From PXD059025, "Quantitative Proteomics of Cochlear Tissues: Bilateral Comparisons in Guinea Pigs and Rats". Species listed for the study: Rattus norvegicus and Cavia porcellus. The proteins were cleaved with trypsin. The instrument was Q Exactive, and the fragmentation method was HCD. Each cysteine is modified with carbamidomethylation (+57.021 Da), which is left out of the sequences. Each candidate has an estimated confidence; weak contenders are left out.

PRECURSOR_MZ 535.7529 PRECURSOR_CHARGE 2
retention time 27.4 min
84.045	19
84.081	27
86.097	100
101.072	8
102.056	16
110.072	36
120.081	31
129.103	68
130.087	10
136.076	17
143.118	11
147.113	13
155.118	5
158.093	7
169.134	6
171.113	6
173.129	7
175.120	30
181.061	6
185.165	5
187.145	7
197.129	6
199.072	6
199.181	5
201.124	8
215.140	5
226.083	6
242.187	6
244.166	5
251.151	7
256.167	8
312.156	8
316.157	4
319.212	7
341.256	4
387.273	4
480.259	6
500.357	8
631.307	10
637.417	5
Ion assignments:
- y1, 175.12
- y4, 480.26
- y1-NH3, 158.09
- b2-H2O, 226.08
- a1, 102.06
- imm E-H2O, 84.05
- imm F, 120.08
Top candidate: ENEAFASFR - 90%
Mods: none | Theoretical neutral mass: 1069.4829 Da | Bonds covered: 2 of 8 | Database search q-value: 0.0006 | From protein: Histidine-rich glycoprotein (HRG, H0W2U2) | Position in protein: 173-181 | Protein's organism: Cavia porcellus | Stretches of unproven order: E1-F5, A6-F8